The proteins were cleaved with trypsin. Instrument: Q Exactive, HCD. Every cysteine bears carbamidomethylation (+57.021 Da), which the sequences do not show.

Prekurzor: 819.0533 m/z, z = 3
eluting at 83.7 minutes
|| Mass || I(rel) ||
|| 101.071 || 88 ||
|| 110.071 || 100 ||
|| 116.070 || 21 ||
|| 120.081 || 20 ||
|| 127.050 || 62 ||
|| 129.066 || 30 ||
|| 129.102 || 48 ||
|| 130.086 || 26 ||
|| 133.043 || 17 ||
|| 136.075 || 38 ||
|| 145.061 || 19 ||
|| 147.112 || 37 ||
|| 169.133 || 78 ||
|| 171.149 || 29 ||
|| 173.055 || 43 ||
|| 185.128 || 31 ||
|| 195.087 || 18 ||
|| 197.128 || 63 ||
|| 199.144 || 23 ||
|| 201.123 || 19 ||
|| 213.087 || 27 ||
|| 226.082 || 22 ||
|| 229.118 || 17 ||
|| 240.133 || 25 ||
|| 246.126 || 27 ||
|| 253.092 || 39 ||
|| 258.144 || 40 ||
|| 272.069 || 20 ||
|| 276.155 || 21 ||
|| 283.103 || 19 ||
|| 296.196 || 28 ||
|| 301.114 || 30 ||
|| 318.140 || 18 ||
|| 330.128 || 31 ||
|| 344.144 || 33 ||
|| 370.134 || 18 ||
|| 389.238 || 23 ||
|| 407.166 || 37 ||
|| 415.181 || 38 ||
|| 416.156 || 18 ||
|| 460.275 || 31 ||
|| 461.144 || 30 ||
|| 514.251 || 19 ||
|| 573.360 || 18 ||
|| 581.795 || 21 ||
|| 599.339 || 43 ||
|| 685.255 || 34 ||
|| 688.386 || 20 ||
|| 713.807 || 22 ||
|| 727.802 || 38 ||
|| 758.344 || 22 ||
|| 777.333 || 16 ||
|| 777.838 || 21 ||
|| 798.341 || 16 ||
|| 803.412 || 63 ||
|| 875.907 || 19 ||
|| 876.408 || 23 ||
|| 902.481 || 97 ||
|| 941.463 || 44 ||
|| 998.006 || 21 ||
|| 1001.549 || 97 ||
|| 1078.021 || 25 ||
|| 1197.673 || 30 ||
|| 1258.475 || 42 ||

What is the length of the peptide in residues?
Length: 22 residues.

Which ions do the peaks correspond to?
147.112: y1 | 276.155: y2 | 389.238: y3 | 460.275: y4 | 573.360: y5 | 688.386: y6 | 803.412: y7 | 902.481: y8 | 1001.549: y9 | 1197.673: y11 | 599.339: y11^2 | 941.463: y17^2 | 998.006: y18^2 | 1078.021: y19^2 | 173.055: b2 | 301.114: b3 | 461.144: b4 | 1258.475: b11 | 727.802: b13^2 | 777.333: b14^2 | 129.102: y1-H2O | 130.086: y1-NH3 | 258.144: y2-H2O | 283.103: b3-H2O | 145.061: a2 | 169.133: int(PV-CO) | 171.149: int(VV-CO) | 185.128: int(IA) | 195.087: int(HG) | 197.128: int(PV) | 199.144: int(VV) | 201.123: int(DI-CO) | 213.087: int(PD) | 229.118: int(DI) | 253.092: int(DH) | 296.196: int(PVV) | 330.128: int(VDD) | 344.144: int(DDI) | 407.166: int(DHGP) | 415.181: int(DDIA) | 416.156: int(YDH) | 101.071: Imm-Q | 110.071: Imm-H | 133.043: Imm-C(cam) | 136.075: Imm-Y | 777.838: b14^2 isotope

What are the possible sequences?
GDQCIYDHGPDPVVVDDIALEK
Match probability: 99%

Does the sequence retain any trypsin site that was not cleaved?
Missed sites: 0.

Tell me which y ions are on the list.
y1, y2, y3, y4, y5, y6, y7, y8, y9, y11, y17, y18 and y19.

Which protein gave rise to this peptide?
Bm1759 (Bma-rbm-26, A0A5S6PDZ9), residues 274 to 295.

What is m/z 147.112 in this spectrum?
Peak m/z 147.112 -> y1: the last residue (K), charge 1+.